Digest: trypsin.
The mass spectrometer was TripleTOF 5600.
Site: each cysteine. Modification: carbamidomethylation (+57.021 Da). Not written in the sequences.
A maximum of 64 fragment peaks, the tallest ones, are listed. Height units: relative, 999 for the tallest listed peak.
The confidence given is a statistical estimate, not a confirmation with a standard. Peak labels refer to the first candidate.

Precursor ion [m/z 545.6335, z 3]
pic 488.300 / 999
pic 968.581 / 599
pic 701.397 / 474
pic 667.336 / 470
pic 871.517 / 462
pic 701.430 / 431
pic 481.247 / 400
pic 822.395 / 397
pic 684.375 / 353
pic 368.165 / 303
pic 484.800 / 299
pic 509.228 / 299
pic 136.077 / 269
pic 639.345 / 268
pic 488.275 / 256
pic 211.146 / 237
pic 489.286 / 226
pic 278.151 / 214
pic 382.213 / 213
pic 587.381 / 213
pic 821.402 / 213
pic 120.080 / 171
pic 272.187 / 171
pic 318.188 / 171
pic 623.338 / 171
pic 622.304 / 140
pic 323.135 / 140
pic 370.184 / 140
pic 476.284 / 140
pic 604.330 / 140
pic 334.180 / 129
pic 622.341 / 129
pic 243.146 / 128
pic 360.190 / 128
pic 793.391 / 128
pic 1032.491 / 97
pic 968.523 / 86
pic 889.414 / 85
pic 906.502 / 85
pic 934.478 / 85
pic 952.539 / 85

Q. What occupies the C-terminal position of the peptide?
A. Lysine, i.e. K.

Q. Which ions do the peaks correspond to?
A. 120.080 imm. F | 136.077 imm. Y | 278.151 y2 | 368.165 b3 | 382.213 int PGLN | 481.247 b4 | 667.336 b5 | 684.375 y6-NH3 | 701.397 y6 | 821.402 b7 | 871.517 y8 | 934.478 b8

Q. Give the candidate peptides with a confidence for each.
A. YGFLWPGLNVPLMK
ID confidence: firm
Could also be: none in contention

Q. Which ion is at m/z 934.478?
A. m/z: 934.478 | Ion: b8 | Description: the first 8 residues (YGFLWPGL), charge 1+

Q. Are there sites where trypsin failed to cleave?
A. None.

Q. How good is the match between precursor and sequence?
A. Against the calculated m/z of 545.6303, the error is +5.9 ppm.

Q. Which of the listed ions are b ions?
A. b3, b4, b5, b7 and b8.